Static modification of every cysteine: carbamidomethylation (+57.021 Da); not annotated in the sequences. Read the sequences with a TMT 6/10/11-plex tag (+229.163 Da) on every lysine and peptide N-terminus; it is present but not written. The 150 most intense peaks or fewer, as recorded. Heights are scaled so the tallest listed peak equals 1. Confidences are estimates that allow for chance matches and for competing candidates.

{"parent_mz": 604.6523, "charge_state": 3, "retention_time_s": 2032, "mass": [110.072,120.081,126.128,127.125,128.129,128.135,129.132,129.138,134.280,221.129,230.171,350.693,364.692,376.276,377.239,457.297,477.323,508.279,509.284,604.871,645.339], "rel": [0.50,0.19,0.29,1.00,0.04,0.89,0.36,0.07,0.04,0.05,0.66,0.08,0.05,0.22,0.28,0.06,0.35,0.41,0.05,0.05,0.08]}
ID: FMHTFNNDVTK - confident
Modified residues: only the fixed ones
Molecular formula: C76[13C]8H128N18[15N]2O22S
Precursor error: -5.0 ppm
Backbone bonds with an ion: 5 of 10
Source protein: Protein disulfide-isomerase A4 (pdia4, Q1ECX9)
Residues: 333-343
Fragment ions: H immonium (110.072), F immonium (120.081), tag reporter (126.128), tag reporter (127.125), tag reporter (128.129), tag reporter (128.135), tag reporter (129.132), tag reporter (129.138), whole tag (230.171), b4-H2O^2 (364.692), y1 (376.276), b1 (377.239), y2 (477.323), b2 (508.279), b2+i (509.284), b3 (645.339)

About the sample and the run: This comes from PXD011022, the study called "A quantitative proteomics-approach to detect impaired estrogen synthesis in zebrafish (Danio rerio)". Sampled organism(s): Danio rerio. Experimental condition: material: liver; time: 21 days exposure. Proteins were digested with trypsin. Tandem mass spectra were obtained on Q Exactive.